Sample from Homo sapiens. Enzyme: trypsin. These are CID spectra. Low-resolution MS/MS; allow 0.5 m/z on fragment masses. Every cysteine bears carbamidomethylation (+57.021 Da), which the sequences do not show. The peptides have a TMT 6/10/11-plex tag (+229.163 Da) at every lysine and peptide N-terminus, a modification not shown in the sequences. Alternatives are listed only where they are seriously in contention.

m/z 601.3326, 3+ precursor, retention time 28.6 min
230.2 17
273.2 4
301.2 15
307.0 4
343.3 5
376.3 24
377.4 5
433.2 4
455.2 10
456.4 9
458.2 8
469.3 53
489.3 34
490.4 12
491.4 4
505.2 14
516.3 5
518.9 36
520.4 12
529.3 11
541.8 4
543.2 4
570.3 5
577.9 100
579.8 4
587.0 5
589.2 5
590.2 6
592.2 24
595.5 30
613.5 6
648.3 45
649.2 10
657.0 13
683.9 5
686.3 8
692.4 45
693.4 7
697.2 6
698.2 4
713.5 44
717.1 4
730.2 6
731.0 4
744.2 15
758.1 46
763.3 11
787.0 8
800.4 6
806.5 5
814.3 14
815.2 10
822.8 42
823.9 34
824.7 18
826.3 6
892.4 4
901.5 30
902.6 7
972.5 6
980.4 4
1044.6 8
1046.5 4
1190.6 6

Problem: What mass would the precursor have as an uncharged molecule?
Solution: Result 1800.976 Da; calc: (m/z − 1.00728) × 3.

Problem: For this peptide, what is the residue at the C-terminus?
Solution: R, arginine.

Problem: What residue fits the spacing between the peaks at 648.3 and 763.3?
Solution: The spacing of 115.0 matches aspartate (D), whose residue mass is 115.0.

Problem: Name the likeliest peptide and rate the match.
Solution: ILRPGGSEDASAMLR
Confidence in the match: very high

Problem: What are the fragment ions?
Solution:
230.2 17 n/a
273.2 4 n/a
301.2 15 n/a
307.0 4 b3++
343.3 5 b1+
376.3 24 n/a
377.4 5 n/a
433.2 4 n/a
455.2 10 n/a
456.4 9 n/a
458.2 8 n/a
469.3 53 n/a
489.3 34 n/a
490.4 12 n/a
491.4 4 n/a
505.2 14 n/a
516.3 5 n/a
518.9 36 y10++
520.4 12 b8++
529.3 11 n/a
541.8 4 n/a
543.2 4 n/a
570.3 5 n/a
577.9 100 b9++
579.8 4 n/a
587.0 5 n/a
589.2 5 n/a
590.2 6 n/a
592.2 24 n/a
595.5 30 n/a
613.5 6 b10++
648.3 45 y6+
649.2 10 y6+ isotope
657.0 13 b11++
683.9 5 n/a
686.3 8 n/a
692.4 45 b12++
693.4 7 n/a
697.2 6 n/a
698.2 4 n/a
713.5 44 n/a
717.1 4 n/a
730.2 6 n/a
731.0 4 n/a
744.2 15 n/a
758.1 46 b13++
763.3 11 y7+
787.0 8 n/a
800.4 6 n/a
806.5 5 n/a
814.3 14 b14++
815.2 10 n/a
822.8 42 n/a
823.9 34 n/a
824.7 18 n/a
826.3 6 n/a
892.4 4 y8+
901.5 30 n/a
902.6 7 n/a
972.5 6 n/a
980.4 4 n/a
1044.6 8 n/a
1046.5 4 n/a
1190.6 6 y12+

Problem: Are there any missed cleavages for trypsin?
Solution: Missed cleavages: none.

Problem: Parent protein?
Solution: Thimet oligopeptidase (THOP1, P52888), residues 645 to 659.

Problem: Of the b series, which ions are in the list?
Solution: b1, b3, b8, b9, b10, b11, b12, b13 and b14.